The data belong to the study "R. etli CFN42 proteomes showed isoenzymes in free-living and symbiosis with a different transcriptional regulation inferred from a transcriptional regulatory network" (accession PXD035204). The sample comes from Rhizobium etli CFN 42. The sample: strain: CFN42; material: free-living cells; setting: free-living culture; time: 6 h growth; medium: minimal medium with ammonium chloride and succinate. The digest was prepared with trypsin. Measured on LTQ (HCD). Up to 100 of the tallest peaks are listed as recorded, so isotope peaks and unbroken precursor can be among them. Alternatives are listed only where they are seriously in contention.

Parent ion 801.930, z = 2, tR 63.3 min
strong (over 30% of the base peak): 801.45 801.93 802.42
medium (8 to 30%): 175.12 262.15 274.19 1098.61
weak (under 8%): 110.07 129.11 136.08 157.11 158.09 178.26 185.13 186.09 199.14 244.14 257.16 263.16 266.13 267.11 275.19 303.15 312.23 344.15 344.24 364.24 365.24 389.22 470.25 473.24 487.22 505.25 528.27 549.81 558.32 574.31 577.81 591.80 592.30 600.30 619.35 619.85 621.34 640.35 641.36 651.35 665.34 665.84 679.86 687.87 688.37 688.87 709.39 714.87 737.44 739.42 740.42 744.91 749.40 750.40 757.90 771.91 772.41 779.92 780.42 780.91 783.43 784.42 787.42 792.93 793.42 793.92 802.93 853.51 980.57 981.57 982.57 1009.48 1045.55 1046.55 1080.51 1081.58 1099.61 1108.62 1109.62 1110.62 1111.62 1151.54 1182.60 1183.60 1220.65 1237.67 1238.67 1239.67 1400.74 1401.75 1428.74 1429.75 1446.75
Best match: ANYRPTITQHFVR
Reliability: very high
Molecular formula: C72H111N23O19; Bond coverage: 7 of 12; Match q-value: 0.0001; Observed mass: 1601.845 Da
Interpreted peaks:
110.07	immonium H
136.08	immonium Y
157.11	y(1)-H2O
158.09	a(2)
175.12	y(1)
186.09	b(2)
257.16	y(2)-NH3
266.13	int(QH)
274.19	y(2)
275.19	y(2) 13C
505.25	b(4)
549.81	y(9)^2+
558.32	y(4)
591.80	b(10)^2+
592.30	b(10)^2+ 13C
619.35	y(10)-NH3^2+
619.85	y(10)-NH3^2+ 13C
665.34	b(11)^2+
665.84	b(11)^2+ 13C
709.39	y(11)^2+
714.87	b(12)^2+
757.90	y(12)-NH3^2+
787.42	y(6)
793.42	precursor-NH3^2+
793.92	precursor-NH3^2+ 13C
801.93	precursor^2+
802.42	precursor^2+ 13C
802.93	precursor^2+ 13C2
1045.55	b(9)
1046.55	b(9) 13C
1081.58	y(9)-NH3
1098.61	y(9)
1099.61	y(9) 13C
1182.60	b(10)
1183.60	b(10) 13C
1237.67	y(10)-NH3
1400.74	y(11)-NH3
1401.75	y(11)-NH3 13C
1428.74	b(12)
1429.75	b(12) 13C